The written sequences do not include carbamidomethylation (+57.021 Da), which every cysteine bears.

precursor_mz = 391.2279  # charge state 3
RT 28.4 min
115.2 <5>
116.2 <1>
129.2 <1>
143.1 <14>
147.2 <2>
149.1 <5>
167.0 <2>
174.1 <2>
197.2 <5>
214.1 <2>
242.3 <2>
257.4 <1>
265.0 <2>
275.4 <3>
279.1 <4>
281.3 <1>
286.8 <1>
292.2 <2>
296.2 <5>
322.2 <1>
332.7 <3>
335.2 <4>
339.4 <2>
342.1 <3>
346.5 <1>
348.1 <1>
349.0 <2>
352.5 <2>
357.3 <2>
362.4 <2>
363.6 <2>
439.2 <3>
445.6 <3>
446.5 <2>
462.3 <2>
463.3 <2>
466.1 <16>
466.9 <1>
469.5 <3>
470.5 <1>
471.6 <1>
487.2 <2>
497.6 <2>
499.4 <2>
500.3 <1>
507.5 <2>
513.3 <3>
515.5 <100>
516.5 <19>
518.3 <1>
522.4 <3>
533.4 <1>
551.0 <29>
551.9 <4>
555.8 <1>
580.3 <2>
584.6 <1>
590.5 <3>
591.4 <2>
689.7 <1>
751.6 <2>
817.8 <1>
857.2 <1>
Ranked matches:
1. AAVNLLGEEKK (very strong, 99%)
Mods: none | Molecular formula: C51H90N14O17 | Matched intensity: 59% | Bonds covered: 6 of 10 | Precursor neutral mass: 1170.662 Da | Order taken from the database: N4-L5, G7-E9
Interpreted peaks: 115.2 [a2]; 143.1 [b2]; 242.3 [b3]; 275.4 [y2]; 339.4 [b4-NH3]; 466.1 [y8 2+]; 469.5 [b5]; 470.5 [b5 M+1]; 515.5 [y9 2+]; 551.0 [y10 2+]; 590.5 [y5]

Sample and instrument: In terms of species, the sample is from Sus scrofa domesticus. Conditions of this sample: strain: Pietrain; material: ejaculated spermatozoa; health: mature fertile; fraction: gel band 16; extract: SDS extraction, SDS-PAGE in-gel tryptic digest. Digest: trypsin. Mass spectrometer: LTQ Orbitrap Velos. Fragmentation method: CID. The fragment scans are low resolution (about ±0.5 m/z).